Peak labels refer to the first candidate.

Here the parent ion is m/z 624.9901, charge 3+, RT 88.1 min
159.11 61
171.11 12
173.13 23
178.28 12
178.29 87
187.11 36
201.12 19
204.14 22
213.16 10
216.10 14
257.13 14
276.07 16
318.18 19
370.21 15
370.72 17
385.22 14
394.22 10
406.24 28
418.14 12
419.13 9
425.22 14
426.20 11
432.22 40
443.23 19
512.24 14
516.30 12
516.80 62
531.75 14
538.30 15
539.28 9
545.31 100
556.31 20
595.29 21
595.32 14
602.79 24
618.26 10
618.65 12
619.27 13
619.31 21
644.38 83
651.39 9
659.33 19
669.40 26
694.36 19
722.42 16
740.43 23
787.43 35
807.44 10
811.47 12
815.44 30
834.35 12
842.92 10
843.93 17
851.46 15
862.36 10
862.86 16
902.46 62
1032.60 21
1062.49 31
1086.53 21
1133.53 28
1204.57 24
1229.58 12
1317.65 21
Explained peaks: 159.11 = a2 | 171.11 = int. VA | 187.11 = b2 | 204.14 = y2 | 213.16 = int. VL | 257.13 = int. ANA | 276.07 = int. C(cam)D | 318.18 = y3 | 370.21 = int. ANAI | 385.22 = y7-H2O^2+ | 394.22 = y7^2+ | 418.14 = int. AAC(cam)D | 419.13 = int. C(cam)DE(me) | 425.22 = b5-H2O | 426.20 = b5-NH3 | 432.22 = y4 | 443.23 = b5 | 531.75 = y9^2+ | 538.30 = b6-H2O | 539.28 = b6-NH3 | 545.31 = y5 | 556.31 = b6 | 602.79 = y11^2+ | 619.31 = parent-NH3^3+ | 644.38 = y6 | 651.39 = b7-H2O | 659.33 = y12^2+ | 669.40 = b7 | 722.42 = b8-H2O | 740.43 = b8 | 787.43 = y7 | 811.47 = b9 | 843.93 = y16^2+ | 902.46 = y8 | 1062.49 = y9 | 1086.53 = b11 | 1133.53 = y10 | 1204.57 = y11 | 1229.58 = b12 | 1317.65 = y12
Candidate sequences:
1. SVANAIIAAC(cam)DE(me)VLNNGK (probable, 90%)
Formula: C78H133N23O28S | Error: +3.9 ppm | Share of listed intensity explained: 66% | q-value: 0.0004 | Protein match: Aspartate ammonia-lyase (aspA, Q8XDS0) | Residues: 71-88 | Taxon: Escherichia coli | Neutral mass: 1871.948 Da

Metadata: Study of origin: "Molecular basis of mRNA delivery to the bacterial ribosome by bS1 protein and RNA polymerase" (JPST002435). The origin of the sample is Escherichia coli. The sample: fraction: peptide SEC fraction 10. Digested with trypsin. The peptide ions were fragmented by HCD; the mass spectrometer was Orbitrap Fusion Lumos.